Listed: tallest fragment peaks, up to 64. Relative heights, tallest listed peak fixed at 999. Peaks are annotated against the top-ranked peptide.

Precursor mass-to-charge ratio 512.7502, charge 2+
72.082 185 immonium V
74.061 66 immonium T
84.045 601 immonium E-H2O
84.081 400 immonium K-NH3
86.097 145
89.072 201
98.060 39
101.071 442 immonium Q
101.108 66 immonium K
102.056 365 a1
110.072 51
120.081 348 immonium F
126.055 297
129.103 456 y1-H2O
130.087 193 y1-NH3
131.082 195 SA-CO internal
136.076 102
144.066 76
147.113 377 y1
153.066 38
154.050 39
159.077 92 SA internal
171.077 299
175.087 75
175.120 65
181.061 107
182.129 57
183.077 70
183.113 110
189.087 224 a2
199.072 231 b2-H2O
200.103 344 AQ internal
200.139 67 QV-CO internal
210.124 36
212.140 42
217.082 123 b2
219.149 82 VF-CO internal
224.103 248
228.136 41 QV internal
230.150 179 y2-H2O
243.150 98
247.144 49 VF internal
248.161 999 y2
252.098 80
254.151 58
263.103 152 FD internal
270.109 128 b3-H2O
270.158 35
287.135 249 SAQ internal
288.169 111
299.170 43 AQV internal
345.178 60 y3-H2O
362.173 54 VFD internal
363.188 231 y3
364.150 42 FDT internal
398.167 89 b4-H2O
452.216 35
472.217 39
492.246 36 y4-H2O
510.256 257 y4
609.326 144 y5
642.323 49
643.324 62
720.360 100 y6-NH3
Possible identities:
  ESAQVFDTK | confident, 99%
Elemental formula: C44H69N11O17
Mass error: -1.4 ppm
Bonds covered: 6 of 8
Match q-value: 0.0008
Neutral mass: 1023.486 Da
Order not fixed by the main ion series: E1-S2, A3-Q4

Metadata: Peptides were produced with trypsin as the protease. The method of fragmentation was HCD.